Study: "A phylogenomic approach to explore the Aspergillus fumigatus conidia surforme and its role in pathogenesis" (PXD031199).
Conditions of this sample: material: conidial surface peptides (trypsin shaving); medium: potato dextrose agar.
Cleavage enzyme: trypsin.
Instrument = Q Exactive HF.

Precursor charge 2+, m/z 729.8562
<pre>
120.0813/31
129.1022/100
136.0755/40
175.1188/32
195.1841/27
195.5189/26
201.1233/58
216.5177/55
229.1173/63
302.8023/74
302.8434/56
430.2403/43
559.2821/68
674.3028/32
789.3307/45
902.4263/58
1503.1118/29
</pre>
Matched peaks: {"559.28": "y5", "229.12": "b2", "902.43": "y8", "201.12": "a2", "789.33": "y7", "430.24": "y4", "175.12": "y1", "674.30": "y6"}
Leading candidate: LDLSQLDDEPASR
Match probability: 99%
Modifications: none
Molecular formula: C60H99N17O25
Explained intensity: 48%
Neutral mass: 1457.698 Da
Peptide ends: one end was not made by the enzyme